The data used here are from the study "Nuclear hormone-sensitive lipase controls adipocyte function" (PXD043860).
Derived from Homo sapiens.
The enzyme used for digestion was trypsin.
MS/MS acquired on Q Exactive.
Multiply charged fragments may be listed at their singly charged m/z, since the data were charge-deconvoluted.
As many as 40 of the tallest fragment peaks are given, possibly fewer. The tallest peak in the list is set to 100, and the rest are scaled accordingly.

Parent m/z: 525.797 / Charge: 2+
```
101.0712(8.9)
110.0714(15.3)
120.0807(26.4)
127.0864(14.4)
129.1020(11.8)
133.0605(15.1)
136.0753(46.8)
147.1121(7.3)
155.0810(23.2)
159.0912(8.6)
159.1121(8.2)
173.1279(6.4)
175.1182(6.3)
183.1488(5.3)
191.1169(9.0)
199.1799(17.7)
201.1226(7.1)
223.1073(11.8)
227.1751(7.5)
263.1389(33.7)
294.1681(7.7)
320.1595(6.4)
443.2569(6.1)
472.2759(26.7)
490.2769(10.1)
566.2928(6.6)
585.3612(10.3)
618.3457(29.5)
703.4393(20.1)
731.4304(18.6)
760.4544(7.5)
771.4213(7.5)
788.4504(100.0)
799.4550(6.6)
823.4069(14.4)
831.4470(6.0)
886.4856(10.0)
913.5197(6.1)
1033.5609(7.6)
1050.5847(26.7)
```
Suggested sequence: HRPLNLGPF
Match probability: 0.99
Formula: C49H75N15O11
Monoisotopic mass: 1049.5770 Da
Matched intensity: 56%
Bond coverage: 6 of 8
Protein: Large ribosomal subunit protein uL1m (MRPL1, Q9BYD6)
Taxon: Homo sapiens
Measured neutral mass: 1049.579 Da
Specificity: one end was not made by the enzyme
Residues whose order the peaks leave open: P3-N5
Peak assignments:
| m/z | ion |
|---|---|
| 110.0714 | imm. H |
| 120.0807 | imm. F |
| 127.0864 | internal GP-CO |
| 155.0810 | internal GP |
| 263.1389 | y2 |
| 294.1681 | b2 |
| 320.1595 | y3 |
| 443.2569 | b8++ |
| 618.3457 | b5 |
| 703.4393 | a6 |
| 731.4304 | b6 |
| 760.4544 | a7 |
| 771.4213 | b7-NH3 |
| 788.4504 | b7 |
| 913.5197 | y8 |
| 1050.5847 | p |